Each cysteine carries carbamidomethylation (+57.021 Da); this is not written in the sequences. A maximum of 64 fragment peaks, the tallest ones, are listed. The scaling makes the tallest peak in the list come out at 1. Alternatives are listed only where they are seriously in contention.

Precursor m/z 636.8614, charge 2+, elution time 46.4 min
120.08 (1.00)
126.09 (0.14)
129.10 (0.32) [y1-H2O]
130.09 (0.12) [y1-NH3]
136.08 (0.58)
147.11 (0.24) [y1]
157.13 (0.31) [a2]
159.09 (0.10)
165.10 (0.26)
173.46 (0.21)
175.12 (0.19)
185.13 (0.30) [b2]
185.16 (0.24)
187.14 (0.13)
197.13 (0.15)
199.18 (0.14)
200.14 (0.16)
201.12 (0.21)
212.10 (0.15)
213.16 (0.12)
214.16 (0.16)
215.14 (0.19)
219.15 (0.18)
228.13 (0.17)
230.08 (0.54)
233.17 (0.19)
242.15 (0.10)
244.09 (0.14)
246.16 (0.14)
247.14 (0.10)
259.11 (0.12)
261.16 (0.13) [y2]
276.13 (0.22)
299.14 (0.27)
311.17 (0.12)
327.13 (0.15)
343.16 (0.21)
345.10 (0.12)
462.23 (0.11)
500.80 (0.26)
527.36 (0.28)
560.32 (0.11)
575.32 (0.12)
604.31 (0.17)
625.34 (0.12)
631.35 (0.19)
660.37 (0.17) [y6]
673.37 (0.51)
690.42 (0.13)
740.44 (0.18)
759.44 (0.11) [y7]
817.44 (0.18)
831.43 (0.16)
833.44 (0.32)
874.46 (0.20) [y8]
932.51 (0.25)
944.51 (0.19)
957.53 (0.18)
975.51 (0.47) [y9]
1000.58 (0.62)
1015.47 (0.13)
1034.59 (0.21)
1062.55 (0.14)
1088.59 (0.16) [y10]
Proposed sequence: ALITDVSQLANK
Conf.: high
Close rivals: none found
Modified residues: none
Molecular formula: C55H97N15O19
Share of listed intensity explained: 18%
Observed mass: 1271.708 Da

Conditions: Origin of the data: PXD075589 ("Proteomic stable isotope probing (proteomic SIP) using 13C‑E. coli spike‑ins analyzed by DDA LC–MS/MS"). The sample: organism: mouse gut microbiome with Escherichia coli spike-in; material: feces peptides spiked with E. coli peptides; treatment: 13C-labeled E. coli peptide spike-in; dose: 2 atom% 13C. For digestion, trypsin was used. Which instrument and fragmentation? Orbitrap Fusion and HCD.